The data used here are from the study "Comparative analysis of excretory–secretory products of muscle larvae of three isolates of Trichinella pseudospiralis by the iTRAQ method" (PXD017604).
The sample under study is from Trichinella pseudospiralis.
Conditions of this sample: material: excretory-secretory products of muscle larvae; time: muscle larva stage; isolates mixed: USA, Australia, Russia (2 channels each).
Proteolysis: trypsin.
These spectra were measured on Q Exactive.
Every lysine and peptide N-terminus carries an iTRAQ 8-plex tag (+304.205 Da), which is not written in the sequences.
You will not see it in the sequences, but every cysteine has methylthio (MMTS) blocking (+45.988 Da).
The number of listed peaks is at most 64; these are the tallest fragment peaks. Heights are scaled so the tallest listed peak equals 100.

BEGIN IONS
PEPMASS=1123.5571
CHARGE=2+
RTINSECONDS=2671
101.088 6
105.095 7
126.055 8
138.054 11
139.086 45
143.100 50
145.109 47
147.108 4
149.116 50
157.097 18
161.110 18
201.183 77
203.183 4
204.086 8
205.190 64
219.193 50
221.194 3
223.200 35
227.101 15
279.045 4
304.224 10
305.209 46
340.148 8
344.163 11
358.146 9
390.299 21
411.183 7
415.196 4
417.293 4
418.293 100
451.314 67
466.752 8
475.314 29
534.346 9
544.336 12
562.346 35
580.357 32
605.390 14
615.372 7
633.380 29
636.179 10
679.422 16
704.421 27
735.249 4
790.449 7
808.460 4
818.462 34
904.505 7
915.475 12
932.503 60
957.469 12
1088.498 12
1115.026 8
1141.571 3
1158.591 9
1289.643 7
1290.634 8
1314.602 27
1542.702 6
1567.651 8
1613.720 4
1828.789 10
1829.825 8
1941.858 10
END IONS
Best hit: IGSAANNPDMCEIEK
Chance of being right: 99%
Share of listed intensity explained: 46%; Bonds covered: 9 of 14; Observed mass: 2245.100 Da
Annotated peaks: int CE (279.045); whole tag (305.209); a1 (390.299); b1 (418.293); y1 (451.314); b2 (475.314); a3 (534.346); b3-H2O (544.336); b3 (562.346); y2 (580.357); a4 (605.390); b4-H2O (615.372); b4 (633.380); b5 (704.421); int PDMCEI (735.249); b6 (818.462); a7 (904.505); b7-NH3 (915.475); b7 (932.503); precursor-NH3^2 (1115.026); y8 (1314.602); y10 (1542.702); y11 (1613.720); y14 (1828.789)